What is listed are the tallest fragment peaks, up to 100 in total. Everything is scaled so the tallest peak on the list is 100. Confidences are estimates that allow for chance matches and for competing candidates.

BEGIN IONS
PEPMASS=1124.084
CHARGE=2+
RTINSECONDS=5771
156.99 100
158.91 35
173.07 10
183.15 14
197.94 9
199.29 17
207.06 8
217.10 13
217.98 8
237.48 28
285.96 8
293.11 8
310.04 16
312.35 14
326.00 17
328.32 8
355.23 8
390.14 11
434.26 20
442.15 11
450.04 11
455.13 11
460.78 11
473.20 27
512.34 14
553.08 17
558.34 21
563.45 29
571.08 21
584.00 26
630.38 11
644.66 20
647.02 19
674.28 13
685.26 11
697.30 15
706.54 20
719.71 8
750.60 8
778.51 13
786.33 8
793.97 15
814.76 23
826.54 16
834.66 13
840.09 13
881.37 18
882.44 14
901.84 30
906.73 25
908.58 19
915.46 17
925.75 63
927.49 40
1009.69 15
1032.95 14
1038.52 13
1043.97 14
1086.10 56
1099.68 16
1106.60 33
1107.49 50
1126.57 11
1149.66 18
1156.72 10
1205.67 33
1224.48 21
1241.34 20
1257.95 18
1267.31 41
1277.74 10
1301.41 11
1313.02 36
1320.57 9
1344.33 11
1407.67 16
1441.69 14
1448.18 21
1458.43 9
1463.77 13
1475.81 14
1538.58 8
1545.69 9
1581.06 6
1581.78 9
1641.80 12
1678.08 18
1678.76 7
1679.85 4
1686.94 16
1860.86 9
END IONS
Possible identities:
- ILDGGNPFLDVPQALNATTYK	probable
Mods: none
Theoretical neutral mass: 2246.1583 Da
Explained intensity: 15%
Order not fixed by the main ion series: I1-N6, F8-L9, A14-L15, N16-A17, Y20-K21
Annotation:
mz,ion
199.29,a2
293.11,y2-NH3
310.04,y2
512.34,y4
697.30,y6
786.33,a8
881.37,y8
927.49,b9
1009.69,y9
1106.60,y10
1205.67,y11
1320.57,y12
1581.06,y14
1678.08,y15

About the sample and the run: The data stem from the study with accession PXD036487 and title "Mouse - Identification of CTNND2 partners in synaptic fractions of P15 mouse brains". Sample source (organism): Mus musculus. Recorded for this sample: strain: Swiss; material: brain synaptic membrane fraction; time: postnatal day 15. The proteins had been digested by trypsin. Fragment spectra were generated by HCD and measured on Orbitrap Fusion. Fragment masses are of low resolution, good to about 0.5 m/z.